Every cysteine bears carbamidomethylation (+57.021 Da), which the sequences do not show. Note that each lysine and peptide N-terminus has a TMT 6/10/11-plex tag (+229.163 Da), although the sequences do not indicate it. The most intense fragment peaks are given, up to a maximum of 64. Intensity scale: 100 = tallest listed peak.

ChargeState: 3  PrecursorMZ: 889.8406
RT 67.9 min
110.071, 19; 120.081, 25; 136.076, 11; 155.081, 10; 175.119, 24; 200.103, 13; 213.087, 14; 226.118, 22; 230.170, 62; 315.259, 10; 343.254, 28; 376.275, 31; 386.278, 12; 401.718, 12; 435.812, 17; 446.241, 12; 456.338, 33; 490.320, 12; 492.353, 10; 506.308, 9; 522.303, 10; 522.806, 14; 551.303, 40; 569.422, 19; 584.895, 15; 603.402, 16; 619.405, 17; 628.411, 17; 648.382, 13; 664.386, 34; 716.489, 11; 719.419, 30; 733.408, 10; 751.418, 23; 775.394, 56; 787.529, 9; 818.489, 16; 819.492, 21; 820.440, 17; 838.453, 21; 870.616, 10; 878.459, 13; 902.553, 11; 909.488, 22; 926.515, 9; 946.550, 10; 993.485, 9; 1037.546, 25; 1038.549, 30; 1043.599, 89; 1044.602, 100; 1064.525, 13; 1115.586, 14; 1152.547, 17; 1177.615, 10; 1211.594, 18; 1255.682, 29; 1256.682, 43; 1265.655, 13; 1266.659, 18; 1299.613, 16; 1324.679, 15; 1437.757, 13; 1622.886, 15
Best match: KIAVIGQSLFGQEVYCQLR (good)
Chemical formula: C115[13C]8H201N29[15N]2O32S; Monoisotopic mass: 2666.4984 Da; Precursor mass error: +0.6 ppm; Matched intensity: 19%; Bond coverage: 8 of 18; Observed mass: 2666.500 Da
Peak assignments:
120.08: imm. F
136.08: imm. Y
175.12: y1
230.17: cleaved tag
386.28: b3 2+
435.81: b4 2+
492.35: b5 2+
584.90: b7 2+
619.41: b8-H2O 2+
628.41: b8 2+
870.62: b4
1152.55: y9
1299.61: y10

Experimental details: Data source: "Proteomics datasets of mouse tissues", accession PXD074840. Sampled organism(s): Mus musculus. Tissue-resolved proteome and N-glycoproteome atlas of adult male and female C57BL/6N mice across many tissues. Each tissue was analysed as a TMT 11-plex set of five males and five females plus a pooled reference. Experimental condition: strain: C57BL/6N; sex: male and female mixed in TMT set. The proteins had been digested by trypsin. Setup: Orbitrap Exploris 240, HCD.